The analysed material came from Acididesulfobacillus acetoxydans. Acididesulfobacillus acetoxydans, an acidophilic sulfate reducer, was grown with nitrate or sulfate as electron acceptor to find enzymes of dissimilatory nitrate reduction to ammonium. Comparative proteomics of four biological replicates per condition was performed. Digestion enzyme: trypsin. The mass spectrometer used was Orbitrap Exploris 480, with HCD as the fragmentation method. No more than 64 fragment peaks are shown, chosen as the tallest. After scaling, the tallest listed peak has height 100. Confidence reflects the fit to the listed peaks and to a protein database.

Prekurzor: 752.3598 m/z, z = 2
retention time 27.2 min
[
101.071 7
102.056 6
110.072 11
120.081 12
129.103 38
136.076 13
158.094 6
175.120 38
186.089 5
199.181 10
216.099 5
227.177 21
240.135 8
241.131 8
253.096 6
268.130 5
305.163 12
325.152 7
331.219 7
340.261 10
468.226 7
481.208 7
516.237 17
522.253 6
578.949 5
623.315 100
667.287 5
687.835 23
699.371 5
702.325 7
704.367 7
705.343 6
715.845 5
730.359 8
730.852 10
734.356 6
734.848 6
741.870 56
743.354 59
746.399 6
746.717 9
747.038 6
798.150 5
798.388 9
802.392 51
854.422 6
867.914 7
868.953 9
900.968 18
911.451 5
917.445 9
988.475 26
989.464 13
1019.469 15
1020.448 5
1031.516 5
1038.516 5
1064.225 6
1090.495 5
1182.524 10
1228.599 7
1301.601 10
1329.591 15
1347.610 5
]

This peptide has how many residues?
Residue count: 11.

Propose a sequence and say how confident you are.
EETRWPGYYFR - 0.99

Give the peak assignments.
mz,ion
102.056,a1+
120.081,imm. F
136.076,imm. Y
158.094,y1-NH3+
175.120,y1+
305.163,y2-NH3+
468.226,y3-NH3+
481.208,int PGYY
516.237,b4+
623.315,y9++
687.835,y10++
702.325,b5+
705.343,y5+
743.354,parent-H2O++
802.392,y6+
988.475,y7+
1019.469,b8+
1182.524,b9+
1228.599,y9-NH3+
1301.601,a10+
1329.591,b10+

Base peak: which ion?
The peak at m/z 623.315 is the ion y9++, which here means the last 9 residues (TRWPGYYFR), charge 2+.

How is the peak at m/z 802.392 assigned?
What appears at m/z 802.392 is y6+, namely the last 6 residues (PGYYFR), charge 1+.

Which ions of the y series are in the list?
y1, y5, y6, y7, y9 and y10.

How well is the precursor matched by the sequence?
The calculated m/z equals 752.3544; accordingly, the error equals +7.2 ppm.